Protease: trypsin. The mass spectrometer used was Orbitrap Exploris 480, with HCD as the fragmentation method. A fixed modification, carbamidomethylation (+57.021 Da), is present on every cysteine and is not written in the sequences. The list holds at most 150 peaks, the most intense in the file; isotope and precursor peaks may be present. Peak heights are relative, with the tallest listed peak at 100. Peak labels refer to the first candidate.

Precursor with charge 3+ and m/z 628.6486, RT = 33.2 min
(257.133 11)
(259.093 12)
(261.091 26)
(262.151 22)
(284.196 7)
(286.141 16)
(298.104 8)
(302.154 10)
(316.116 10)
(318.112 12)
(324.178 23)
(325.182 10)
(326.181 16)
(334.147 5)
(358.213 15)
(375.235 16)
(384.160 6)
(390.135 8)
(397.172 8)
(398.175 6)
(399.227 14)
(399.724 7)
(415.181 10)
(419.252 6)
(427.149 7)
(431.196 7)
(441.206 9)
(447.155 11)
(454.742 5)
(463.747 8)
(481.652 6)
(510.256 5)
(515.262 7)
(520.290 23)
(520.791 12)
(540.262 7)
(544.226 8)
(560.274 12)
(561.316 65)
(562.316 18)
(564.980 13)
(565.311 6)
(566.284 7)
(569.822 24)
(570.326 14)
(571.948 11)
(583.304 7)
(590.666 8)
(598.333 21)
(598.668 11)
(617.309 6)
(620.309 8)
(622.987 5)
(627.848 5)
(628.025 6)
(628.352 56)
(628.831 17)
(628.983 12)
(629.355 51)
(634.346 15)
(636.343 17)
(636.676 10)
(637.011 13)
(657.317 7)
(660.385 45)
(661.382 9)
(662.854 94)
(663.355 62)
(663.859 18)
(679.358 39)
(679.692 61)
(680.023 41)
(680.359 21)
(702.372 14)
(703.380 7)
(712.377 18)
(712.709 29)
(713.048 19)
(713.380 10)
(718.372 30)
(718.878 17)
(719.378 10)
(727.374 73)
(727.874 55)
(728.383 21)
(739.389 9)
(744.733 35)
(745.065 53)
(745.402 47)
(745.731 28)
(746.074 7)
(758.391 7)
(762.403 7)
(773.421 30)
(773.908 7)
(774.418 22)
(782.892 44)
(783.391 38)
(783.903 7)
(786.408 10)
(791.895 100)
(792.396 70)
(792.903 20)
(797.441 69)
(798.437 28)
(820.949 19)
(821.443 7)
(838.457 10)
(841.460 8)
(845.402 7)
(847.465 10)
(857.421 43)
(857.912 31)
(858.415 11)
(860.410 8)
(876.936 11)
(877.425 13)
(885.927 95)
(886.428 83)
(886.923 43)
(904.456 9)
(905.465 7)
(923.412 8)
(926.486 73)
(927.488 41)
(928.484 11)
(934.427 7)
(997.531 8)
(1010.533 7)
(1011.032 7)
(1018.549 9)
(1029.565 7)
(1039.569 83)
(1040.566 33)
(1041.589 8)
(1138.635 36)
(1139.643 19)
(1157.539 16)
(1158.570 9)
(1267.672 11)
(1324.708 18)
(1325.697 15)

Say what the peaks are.
int. EE 259.093, int. ME 261.091, y2 262.151, int. GEV 286.141, int. EEG-H2O 298.104, b3 302.154, int. EEG 316.116, int. GME 318.112, y3-NH3 358.213, y3 375.235, int. MEE 390.135, y6^2 399.227, int. EGEV 415.181, b4 431.196, int. GMEE 447.155, y7-H2O^2 454.742, y7^2 463.747, y8^2 520.290, y8^2 isotope 520.791, y4 561.316, y4 isotope 562.316, y9^2 569.822, y9^2 isotope 570.326, y14^3 571.948, y10^2 634.346, y5 660.385, y5 isotope 661.382, y11^2 662.854, y11^2 isotope 663.355, y11^2 2nd isotope 663.859, y12-H2O^2 718.372, y12-H2O^2 isotope 718.878, y12-H2O^2 2nd isotope 719.378, y12^2 727.374, y12^2 isotope 727.874, y13-H2O^2 782.892, y13-H2O^2 isotope 783.391, y13^2 791.895, y13^2 isotope 792.396, y13^2 2nd isotope 792.903, y6 797.441, y14^2 857.421, y15-NH3^2 877.425, y15^2 885.927, y15^2 isotope 886.428, y15^2 2nd isotope 886.923, y7 926.486, y7 isotope 927.488, y7 2nd isotope 928.484, y8 1039.569, y8 isotope 1040.566, y9 1138.635, y9 isotope 1139.643, y10 1267.672, y11 1324.708

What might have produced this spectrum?
LGMEEGEVIEHVWLSR (prob. 99%)